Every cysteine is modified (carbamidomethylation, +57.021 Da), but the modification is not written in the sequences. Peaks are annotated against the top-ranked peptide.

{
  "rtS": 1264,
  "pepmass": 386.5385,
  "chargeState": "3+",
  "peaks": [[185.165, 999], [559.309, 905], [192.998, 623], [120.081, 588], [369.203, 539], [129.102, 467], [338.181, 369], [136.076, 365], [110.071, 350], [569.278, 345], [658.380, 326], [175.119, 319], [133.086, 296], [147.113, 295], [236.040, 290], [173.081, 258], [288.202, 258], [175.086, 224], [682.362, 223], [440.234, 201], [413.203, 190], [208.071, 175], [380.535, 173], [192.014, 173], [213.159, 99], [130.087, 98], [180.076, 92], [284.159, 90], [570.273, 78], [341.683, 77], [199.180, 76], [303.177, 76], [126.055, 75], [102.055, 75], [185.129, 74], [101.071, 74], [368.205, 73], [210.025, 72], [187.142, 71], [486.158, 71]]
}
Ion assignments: 175.119: y1, 303.177: y2, 440.234: y3, 569.278: y4, 682.362: y5, 341.683: y5^2, 101.071: a1, 380.535: prec-H2O^3, 102.055: imm. E, 110.071: imm. H, 120.081: imm. F
Assignment: QSFLIEHQR
Chance of being right: 98%
Calculated mass: 1156.5989 Da
Mass error: -4.5 ppm
Bond coverage: 5 of 8
Protein match: Zinc finger protein 667 (ZNF667, Q5HYK9)
Residues: 455-463
Stretches of unproven order: Q1-L4

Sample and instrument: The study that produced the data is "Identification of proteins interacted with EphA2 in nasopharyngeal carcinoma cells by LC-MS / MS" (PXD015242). Source organism: Homo sapiens. Sample details: strain: 5-8F nasopharyngeal carcinoma cell line; material: cell lysate; health: nasopharyngeal carcinoma; extract: anti-EphA2 co-immunoprecipitate, SDS-PAGE in-gel tryptic digest. Digestion of the proteins employed trypsin. The peptide ions were fragmented by HCD; the mass spectrometer was Q Exactive.